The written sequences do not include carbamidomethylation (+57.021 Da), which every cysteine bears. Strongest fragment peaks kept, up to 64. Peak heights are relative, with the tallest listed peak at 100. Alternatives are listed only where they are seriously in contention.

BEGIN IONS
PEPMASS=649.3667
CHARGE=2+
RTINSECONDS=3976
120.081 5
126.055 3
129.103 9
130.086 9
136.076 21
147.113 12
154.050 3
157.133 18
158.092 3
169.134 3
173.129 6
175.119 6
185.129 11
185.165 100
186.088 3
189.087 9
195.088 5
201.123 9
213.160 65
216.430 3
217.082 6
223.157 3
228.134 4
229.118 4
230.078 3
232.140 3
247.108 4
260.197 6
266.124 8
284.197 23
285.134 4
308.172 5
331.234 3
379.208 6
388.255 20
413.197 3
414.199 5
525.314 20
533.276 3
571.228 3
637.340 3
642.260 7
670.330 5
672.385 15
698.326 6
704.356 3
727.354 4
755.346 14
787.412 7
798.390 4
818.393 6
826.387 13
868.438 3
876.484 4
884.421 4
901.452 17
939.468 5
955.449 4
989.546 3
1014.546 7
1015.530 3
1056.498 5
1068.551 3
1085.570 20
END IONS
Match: VIALNDFHGALK
Certainty: 99%
Monoisotopic mass: 1296.7190 Da | Share of listed intensity explained: 68% | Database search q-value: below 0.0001 | Protein match: Secreted 5'-nucleotidase (PMI0047, B4F2Y3) | Residues: 34-45
Assignments: 120.081: imm(F), 129.103: y1-H2O, 130.086: y1-NH3, 147.113: y1, 157.133: int. IA-CO, 185.129: int. IA, 185.165: a2, 195.088: int. HG, 213.160: b2, 228.134: int. LN, 230.078: int. ND, 260.197: y2, 266.124: int. HGA, 284.197: b3, 285.134: int. FH, 331.234: y3, 379.208: int. HGAL, 388.255: y4, 414.199: int. ALND, 525.314: y5, 672.385: y6, 787.412: y7, 884.421: y8-NH3, 901.452: y8, 1014.546: y9, 1068.551: y10-NH3, 1085.570: y10

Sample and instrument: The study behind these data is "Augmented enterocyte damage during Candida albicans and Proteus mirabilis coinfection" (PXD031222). The study's record names Candida albicans and Proteus mirabilis HI4320. Experimental condition: strain: HI4320; medium: KBM cell culture medium; treatment: none (unconditioned medium); time: 5 h. Digest: trypsin. Instrument | Q Exactive HF.